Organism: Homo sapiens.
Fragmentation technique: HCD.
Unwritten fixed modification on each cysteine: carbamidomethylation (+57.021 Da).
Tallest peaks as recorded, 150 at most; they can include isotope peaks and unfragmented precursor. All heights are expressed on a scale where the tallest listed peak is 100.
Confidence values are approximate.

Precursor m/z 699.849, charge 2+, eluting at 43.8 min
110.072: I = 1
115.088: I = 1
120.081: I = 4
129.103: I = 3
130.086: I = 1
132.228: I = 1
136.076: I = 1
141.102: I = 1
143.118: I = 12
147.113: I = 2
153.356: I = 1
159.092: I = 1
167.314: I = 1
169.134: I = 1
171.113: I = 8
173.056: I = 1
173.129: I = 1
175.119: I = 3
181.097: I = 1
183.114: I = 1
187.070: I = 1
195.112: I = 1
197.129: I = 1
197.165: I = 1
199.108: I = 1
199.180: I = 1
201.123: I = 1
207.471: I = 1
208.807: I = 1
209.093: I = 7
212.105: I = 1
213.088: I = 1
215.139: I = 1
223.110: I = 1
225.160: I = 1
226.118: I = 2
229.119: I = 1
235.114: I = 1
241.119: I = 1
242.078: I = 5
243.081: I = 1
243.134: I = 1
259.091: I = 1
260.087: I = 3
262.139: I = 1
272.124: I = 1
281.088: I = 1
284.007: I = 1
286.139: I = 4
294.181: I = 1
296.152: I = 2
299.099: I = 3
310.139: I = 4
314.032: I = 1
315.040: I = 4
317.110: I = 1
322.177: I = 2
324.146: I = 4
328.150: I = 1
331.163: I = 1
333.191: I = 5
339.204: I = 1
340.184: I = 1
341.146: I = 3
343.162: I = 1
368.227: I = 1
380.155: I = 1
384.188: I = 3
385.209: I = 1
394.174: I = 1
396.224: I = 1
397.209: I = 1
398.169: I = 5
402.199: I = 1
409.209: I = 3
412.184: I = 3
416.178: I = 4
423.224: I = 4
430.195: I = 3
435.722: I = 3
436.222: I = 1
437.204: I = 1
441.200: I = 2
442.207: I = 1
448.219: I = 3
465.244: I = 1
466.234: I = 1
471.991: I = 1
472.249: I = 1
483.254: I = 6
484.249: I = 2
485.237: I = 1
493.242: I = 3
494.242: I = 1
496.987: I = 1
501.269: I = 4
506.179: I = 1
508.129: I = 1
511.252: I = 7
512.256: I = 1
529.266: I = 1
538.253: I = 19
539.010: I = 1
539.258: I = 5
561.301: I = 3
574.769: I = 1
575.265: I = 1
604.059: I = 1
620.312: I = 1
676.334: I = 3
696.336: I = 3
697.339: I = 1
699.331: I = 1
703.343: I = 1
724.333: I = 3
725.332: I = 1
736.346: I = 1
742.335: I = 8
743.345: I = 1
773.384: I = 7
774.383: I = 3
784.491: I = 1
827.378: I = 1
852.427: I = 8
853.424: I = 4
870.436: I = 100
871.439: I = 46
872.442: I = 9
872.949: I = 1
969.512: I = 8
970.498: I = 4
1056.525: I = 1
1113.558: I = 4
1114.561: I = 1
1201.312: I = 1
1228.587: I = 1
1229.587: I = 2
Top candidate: GLDGSVPPDLDWK
Confidence: firm
Runners-up: n/a
Mods: none | Share of listed intensity explained: 71% | Cleavages seen: 11 of 12 | Source protein: G protein-coupled receptor kinase 6 (GRK6, P43250)
Peak labels:
870.436  y7
871.439  y7 M+1
538.253  internal PPDLD
143.118  a2
872.442  y7 M+2
171.113  b2
852.427  y7-H2O
969.512  y8
773.384  y6
511.252  b6-H2O
539.258  internal PPDLD M+1
333.191  y2
242.078  internal DGS-H2O
310.139  internal PPD
423.224  internal PPDL
286.139  b3
1113.558  y10
853.424  y7-H2O M+1
501.269  a6
129.103  y1-H2O
774.383  y6 M+1
412.184  b5-H2O
260.087  internal DGS
676.334  y5
724.333  internal PPDLDW
561.301  y4
409.209  internal VPPD
430.195  b5
435.722  y7++
448.219  y3
441.200  internal PDLD
147.113  y1
1114.561  y10 M+1
1228.587  y11
436.222  y7++ M+1
294.181  internal VPP
725.332  internal PPDLDW M+1
159.092  W immonium
343.162  b4
229.119  internal LD
130.086  y1-NH3
529.266  b6
197.129  internal VP
402.199  a5
201.123  internal LD-CO
213.088  internal PD
512.256  b6-H2O M+1
173.056  internal DG
243.081  internal DGS-H2O M+1
442.207  internal PDLD M+1
169.134  internal VP-CO
195.112  internal PP